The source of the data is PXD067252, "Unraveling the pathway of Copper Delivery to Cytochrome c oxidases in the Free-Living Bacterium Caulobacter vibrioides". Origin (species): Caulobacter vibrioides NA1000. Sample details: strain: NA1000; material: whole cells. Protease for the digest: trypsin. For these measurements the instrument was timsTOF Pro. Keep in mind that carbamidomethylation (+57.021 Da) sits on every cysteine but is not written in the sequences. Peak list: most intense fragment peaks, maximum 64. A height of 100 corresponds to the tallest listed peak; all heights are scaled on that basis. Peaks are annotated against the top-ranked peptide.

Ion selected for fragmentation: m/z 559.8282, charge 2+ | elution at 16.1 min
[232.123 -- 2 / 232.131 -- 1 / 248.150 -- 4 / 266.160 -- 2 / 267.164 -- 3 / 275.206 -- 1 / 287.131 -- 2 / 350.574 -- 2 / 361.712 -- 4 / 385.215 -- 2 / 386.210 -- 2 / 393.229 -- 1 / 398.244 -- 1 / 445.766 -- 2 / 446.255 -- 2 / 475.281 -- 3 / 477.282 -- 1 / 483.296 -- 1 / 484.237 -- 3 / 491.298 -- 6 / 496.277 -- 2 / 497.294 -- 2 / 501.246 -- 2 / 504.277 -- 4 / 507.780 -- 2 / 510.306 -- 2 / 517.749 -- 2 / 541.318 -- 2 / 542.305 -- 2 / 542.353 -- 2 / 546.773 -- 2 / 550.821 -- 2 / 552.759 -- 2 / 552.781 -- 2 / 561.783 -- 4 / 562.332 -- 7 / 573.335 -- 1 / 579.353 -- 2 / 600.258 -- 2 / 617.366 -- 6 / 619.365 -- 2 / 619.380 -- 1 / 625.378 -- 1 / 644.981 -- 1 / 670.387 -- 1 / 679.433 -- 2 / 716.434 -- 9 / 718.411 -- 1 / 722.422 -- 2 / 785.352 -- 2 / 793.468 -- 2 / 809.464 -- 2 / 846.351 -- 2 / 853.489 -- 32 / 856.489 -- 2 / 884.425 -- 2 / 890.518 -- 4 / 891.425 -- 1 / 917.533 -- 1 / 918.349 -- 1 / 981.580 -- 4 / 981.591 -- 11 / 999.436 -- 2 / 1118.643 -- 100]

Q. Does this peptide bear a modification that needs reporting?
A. Nope.

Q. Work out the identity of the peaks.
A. y4 at 504.277, y5 +L at 617.366, y7 +HV at 853.489, y8 +K at 981.580, y8++ at 491.298, b2 +HK at 266.160, b6 at 716.434, y2-NH3 at 287.131, y3-NH3 at 386.210, b2-H2O at 248.150, b3-H2O at 385.215, precursor-H2O++ at 550.821, precursor at 1118.643

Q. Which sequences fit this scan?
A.
* HKHVLTVER: very high, 99%

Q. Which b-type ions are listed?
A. b2 and b6.